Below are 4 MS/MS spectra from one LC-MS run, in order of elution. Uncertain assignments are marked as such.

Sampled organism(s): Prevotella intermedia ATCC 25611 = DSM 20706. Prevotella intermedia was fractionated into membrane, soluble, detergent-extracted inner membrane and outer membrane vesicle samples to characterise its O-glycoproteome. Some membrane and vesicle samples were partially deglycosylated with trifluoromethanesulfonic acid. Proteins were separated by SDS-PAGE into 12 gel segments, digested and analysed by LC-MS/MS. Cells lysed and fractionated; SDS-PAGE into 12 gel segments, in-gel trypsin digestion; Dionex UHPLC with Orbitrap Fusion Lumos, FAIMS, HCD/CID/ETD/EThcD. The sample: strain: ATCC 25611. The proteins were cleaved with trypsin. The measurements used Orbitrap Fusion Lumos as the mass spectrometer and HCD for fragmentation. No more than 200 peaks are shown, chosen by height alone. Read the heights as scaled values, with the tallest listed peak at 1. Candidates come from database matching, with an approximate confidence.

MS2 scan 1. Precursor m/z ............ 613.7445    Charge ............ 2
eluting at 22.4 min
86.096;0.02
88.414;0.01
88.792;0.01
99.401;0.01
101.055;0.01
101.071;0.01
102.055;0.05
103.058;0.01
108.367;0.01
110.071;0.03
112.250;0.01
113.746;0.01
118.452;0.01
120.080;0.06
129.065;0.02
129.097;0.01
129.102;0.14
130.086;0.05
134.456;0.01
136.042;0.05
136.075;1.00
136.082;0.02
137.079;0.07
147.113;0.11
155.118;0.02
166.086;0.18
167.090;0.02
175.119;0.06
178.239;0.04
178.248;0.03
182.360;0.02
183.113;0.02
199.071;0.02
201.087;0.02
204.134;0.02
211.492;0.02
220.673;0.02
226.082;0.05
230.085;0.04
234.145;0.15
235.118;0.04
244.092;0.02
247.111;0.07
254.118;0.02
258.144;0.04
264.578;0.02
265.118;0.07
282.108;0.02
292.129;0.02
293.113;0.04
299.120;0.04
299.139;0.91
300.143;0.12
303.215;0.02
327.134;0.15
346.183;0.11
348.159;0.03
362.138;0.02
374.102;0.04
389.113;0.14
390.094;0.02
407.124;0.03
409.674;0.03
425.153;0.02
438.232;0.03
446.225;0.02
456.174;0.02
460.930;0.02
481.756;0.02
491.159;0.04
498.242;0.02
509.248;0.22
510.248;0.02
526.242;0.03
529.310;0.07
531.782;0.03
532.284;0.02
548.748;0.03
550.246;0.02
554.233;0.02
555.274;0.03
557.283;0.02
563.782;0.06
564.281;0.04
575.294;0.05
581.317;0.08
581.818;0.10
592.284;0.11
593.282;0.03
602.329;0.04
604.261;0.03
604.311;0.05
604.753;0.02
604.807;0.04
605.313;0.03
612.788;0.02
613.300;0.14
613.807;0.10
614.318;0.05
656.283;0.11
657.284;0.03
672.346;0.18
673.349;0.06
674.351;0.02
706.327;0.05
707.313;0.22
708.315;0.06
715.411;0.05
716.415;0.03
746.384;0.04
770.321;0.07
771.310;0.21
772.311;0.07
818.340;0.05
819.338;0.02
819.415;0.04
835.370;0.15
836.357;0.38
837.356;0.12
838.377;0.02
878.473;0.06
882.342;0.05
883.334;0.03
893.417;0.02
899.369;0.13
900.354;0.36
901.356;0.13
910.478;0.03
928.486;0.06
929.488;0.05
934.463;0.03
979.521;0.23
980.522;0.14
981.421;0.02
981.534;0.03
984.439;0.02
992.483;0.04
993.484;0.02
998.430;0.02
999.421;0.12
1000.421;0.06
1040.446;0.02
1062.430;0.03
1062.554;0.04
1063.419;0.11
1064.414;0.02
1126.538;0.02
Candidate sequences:
* YYEN(deam)M(ox)YGNR, 99%
Modifications: deamidation on N4 and oxidation on M5; Elemental formula: C53H71N13O19S; Precursor error: +2.8 ppm; Cleavages seen: 7 of 8; Order taken from the database: G7-N8
Peak assignments:
- immonium E, 102.055
- immonium E 13C, 103.058
- immonium Y, 136.075
- immonium Y 13C, 137.079
- y1, 175.119
- internal-YE-CO, 265.118
- internal-YE, 293.113
- a2, 299.139
- a2 13C, 300.143
- b2, 327.134
- y3, 346.183
- b3, 456.174
- y4, 509.248
- y4 13C, 510.248
- y5-CH4SO, 592.284
- y5-CH4SO 13C, 593.282
- y5, 656.283
- y5 13C, 657.284
- y6-CH4SO, 707.313
- y6-CH4SO 13C, 708.315
- y6, 771.310
- y6 13C, 772.311
- y7-CH4SO, 836.357
- y7-CH4SO 13C, 837.356
- y7-H2O, 882.342
- y7-NH3, 883.334
- y7, 900.354
- y7 13C, 901.356
- y8-CH4SO, 999.421
- y8-CH4SO 13C, 1000.421
- y8, 1063.419
- y8 13C, 1064.414

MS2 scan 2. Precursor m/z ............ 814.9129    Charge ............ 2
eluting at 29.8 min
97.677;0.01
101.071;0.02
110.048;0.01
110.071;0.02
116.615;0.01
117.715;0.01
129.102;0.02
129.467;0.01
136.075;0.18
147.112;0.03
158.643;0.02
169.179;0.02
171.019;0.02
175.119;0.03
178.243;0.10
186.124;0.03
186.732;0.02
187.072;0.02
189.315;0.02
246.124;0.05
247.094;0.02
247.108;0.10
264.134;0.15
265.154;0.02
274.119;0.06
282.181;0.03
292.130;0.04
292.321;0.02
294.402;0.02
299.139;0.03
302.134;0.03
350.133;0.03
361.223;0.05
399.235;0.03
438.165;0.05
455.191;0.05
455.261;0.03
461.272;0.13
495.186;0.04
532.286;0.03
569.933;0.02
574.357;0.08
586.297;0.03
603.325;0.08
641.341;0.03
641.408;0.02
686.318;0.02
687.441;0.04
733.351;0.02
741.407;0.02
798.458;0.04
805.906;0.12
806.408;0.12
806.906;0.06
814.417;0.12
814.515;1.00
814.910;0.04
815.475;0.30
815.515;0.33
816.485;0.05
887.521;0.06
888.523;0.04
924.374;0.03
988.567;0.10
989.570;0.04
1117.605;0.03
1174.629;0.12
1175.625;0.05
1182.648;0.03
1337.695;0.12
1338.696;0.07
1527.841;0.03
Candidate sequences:
* QYYGETAEILK(cam)EK, 70%
* another sequence or form, 30%
Peak assignments:
- a1, 101.071
- y1-H2O, 129.102
- immonium Y, 136.075
- y1, 147.112
- internal-GE, 187.072
- a2, 264.134
- b2-H2O, 274.119
- b2, 292.130
- internal-ETA, 302.134
- internal-YGE, 350.133
- b3-NH3, 438.165
- b3, 455.191
- y3, 461.272
- b4-NH3, 495.186
- y4, 574.357
- y5, 687.441
- b12-NH3++, 733.351
- p-H2O++, 805.906
- p-H2O++ 13C, 806.408
- p-H2O++ 13C2, 806.906
- p++, 814.910
- y7, 887.521
- y7 13C, 888.523
- b8-H2O, 924.374
- y8, 988.567
- y8 13C, 989.570
- y9, 1117.605
- y10, 1174.629
- y10 13C, 1175.625
- y11, 1337.695
- y11 13C, 1338.696

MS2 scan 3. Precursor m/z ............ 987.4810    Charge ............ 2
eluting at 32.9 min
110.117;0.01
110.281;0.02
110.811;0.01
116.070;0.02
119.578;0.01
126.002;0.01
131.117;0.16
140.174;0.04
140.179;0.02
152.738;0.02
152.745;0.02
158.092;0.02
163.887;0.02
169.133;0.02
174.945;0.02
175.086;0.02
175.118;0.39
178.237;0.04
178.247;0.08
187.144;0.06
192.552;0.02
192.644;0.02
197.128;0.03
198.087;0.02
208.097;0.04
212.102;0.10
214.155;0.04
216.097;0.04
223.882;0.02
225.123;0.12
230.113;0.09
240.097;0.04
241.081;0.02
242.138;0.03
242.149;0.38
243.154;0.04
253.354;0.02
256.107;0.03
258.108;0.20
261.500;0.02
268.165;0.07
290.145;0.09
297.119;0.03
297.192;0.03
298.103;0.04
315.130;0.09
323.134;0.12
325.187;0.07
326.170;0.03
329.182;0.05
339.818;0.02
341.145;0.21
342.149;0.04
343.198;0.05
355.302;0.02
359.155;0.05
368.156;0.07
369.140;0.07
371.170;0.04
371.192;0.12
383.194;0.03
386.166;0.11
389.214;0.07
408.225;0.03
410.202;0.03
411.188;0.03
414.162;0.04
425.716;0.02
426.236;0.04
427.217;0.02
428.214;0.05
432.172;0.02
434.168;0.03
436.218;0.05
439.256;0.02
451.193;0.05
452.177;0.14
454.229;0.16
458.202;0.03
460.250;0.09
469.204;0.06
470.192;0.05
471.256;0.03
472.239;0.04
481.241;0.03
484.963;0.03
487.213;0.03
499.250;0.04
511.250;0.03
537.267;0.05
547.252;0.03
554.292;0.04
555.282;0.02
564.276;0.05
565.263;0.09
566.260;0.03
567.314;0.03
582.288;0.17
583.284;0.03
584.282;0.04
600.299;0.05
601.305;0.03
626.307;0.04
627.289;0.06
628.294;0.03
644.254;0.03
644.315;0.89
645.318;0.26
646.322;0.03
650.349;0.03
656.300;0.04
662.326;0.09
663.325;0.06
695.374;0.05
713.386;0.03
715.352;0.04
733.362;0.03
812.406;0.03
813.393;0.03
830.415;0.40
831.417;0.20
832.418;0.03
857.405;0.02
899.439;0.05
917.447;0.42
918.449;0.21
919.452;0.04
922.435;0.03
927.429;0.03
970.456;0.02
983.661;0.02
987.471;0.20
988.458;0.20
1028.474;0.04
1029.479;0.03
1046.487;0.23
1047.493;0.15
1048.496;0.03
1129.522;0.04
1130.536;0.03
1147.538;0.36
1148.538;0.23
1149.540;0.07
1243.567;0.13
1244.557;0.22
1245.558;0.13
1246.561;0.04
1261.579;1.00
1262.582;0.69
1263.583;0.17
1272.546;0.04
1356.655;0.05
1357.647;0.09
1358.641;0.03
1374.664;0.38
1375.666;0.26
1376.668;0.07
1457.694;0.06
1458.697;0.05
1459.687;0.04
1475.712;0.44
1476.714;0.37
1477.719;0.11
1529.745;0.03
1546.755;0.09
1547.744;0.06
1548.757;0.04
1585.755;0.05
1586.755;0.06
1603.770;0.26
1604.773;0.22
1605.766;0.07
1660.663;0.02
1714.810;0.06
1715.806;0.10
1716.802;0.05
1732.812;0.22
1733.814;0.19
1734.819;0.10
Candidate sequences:
* IQEGATINTESPAW(ox)AVDR, 90%
Modifications: oxidation on W14; Elemental formula: C84H132N24O31; Precursor error: -0.8 ppm; Cleavages seen: 16 of 17; Order taken from the database: I1-Q2
Peak assignments:
- y1-NH3, 158.092
- y1, 175.118
- internal-NT-H2O, 198.087
- internal-GAT-H2O, 212.102
- a2, 214.155
- internal-NT, 216.097
- b2-NH3, 225.123
- internal-GAT, 230.113
- internal-QE-H2O, 240.097
- b2, 242.149
- b2 13C, 243.154
- internal-QE, 258.108
- y2, 290.145
- internal-QEG-H2O, 297.119
- internal-QEG, 315.130
- internal-TIN, 329.182
- a3, 343.198
- internal-EGAT, 359.155
- internal-PAW(ox), 371.170
- b3, 371.192
- internal-QEGA, 386.166
- y3, 389.214
- b4-H2O, 410.202
- b4-NH3, 411.188
- b4, 428.214
- internal-NTES, 432.172
- internal-SPAW(ox), 458.202
- y4, 460.250
- a5, 471.256
- b5-H2O, 481.241
- b5, 499.250
- y10-H2O++, 565.263
- b6-H2O, 582.288
- b6, 600.299
- b6 13C, 601.305
- y5-H2O, 644.315
- y5-H2O 13C, 645.318
- y5-H2O 13C2, 646.322
- internal-PAW(ox)AVD, 656.300
- y5, 662.326
- y5 13C, 663.325
- b7-H2O, 695.374
- b7, 713.386
- y6-H2O, 715.352
- y6, 733.362
- y7-H2O, 812.406
- y7-NH3, 813.393
- y7, 830.415
- y7 13C, 831.417
- y7 13C2, 832.418
- y8-H2O, 899.439
- y8, 917.447
- y8 13C, 918.449
- y8 13C2, 919.452
- y9-H2O, 1028.474
- y9-H2O 13C, 1029.479
- y9, 1046.487
- y9 13C, 1047.493
- y9 13C2, 1048.496
- y10-H2O, 1129.522
- y10, 1147.538
- y10 13C, 1148.538
- y10 13C2, 1149.540
- y11-H2O, 1243.567
- y11-NH3, 1244.557
- y11-NH3 13C, 1245.558
- y11-NH3 13C2, 1246.561
- y11, 1261.579
- y11 13C, 1262.582
- y11 13C2, 1263.583
- y12-H2O, 1356.655
- y12-NH3, 1357.647
- y12-NH3 13C, 1358.641
- y12, 1374.664
- y12 13C, 1375.666
- y12 13C2, 1376.668
- y13-H2O, 1457.694
- y13-H2O 13C, 1458.697
- y13, 1475.712
- y13 13C, 1476.714
- y13 13C2, 1477.719
- y14, 1546.755
- b15, 1585.755
- y15-NH3, 1586.755
- y15, 1603.770
- y15 13C, 1604.773
- y15 13C2, 1605.766
- y16-H2O, 1714.810
- y16-H2O 13C, 1715.806
- y16-H2O 13C2, 1716.802
- y16, 1732.812
- y16 13C, 1733.814
- y16 13C2, 1734.819

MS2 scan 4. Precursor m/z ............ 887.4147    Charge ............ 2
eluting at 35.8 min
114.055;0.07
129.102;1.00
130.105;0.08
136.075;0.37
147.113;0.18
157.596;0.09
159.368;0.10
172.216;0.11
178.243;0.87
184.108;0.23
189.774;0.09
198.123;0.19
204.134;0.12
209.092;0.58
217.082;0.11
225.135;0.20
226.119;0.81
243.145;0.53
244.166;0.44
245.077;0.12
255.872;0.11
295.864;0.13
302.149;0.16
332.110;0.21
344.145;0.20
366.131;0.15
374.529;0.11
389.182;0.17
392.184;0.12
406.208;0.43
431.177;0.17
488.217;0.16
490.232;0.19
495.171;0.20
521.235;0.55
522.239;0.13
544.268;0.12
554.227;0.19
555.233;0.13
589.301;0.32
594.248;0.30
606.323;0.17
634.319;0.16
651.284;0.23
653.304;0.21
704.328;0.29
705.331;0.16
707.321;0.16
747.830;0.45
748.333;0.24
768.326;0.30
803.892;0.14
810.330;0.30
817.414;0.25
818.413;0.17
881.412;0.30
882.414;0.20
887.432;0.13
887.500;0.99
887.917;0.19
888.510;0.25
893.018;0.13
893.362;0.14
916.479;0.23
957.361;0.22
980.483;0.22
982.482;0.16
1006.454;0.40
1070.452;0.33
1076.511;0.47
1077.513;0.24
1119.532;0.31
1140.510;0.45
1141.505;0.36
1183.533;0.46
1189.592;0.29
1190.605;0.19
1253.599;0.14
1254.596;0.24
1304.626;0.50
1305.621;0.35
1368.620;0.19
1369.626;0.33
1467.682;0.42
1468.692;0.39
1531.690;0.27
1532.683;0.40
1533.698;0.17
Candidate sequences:
* KNYNGFWLC(cam)SVEEK, 75%
* another sequence or form, 25%
Peak assignments:
- y1-H2O, 129.102
- y1-H2O 13C, 130.105
- immonium Y, 136.075
- y1, 147.113
- b2-H2O, 225.135
- b2-NH3, 226.119
- b2, 243.145
- b3-NH3, 389.182
- b3, 406.208
- b6-NH3, 707.321
- b9, 1183.533
- y11, 1368.620
- b11, 1369.626
- y12, 1531.690
- y12 13C, 1532.683
- y12 13C2, 1533.698